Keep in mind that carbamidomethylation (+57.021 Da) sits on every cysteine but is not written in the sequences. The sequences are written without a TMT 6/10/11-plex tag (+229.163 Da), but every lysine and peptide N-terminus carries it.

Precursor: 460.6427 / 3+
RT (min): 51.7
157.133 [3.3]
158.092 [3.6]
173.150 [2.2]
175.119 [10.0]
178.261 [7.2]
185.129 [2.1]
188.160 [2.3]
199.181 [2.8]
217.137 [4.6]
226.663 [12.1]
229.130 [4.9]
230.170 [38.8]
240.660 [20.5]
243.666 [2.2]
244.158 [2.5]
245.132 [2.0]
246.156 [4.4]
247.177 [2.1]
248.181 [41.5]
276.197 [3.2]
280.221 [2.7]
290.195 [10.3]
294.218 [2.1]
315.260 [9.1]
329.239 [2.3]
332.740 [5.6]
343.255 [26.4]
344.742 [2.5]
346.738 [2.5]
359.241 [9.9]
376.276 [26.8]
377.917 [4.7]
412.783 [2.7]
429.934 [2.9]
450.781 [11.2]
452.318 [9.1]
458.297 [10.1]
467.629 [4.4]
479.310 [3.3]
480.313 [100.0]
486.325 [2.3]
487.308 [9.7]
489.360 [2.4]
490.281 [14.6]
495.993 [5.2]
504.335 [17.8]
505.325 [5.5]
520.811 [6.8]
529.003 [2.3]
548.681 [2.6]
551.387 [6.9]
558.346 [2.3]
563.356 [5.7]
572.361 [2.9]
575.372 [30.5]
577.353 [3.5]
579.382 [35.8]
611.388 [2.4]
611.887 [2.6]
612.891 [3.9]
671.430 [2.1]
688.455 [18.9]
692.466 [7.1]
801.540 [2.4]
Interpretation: IHVILAQK [high]
Modifications: only the fixed ones | Theoretical neutral mass: 1378.9066 Da | Backbone bonds with an ion: 7 of 7 | Precursor neutral mass: 1378.906 Da | Stretches of unproven order: none
Interpreted peaks:
int(LA-CO)	157.13
int(LA)	185.13
cleaved tag	230.17
b2^2+	240.66
y2-NH3^2+	244.16
b3^2+	290.20
a1	315.26
b1	343.26
b4^2+	346.74
y1	376.28
a2	452.32
b2	480.31
y2-H2O	486.33
y2-NH3	487.31
y2	504.34
a3	551.39
y3-NH3	558.35
y3	575.37
b3	579.38
y4-NH3	671.43
y4	688.46
b4	692.47
y5	801.54

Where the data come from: Origin (species): Cricetulus griseus. The sample: tmt channels: CHO-K1-IgG cells, CHL-YN-IgG cells, lung tissue (triplicates); fraction: 23. Protein cleavage by trypsin. Instrument = Orbitrap Fusion Lumos; fragmentation = HCD.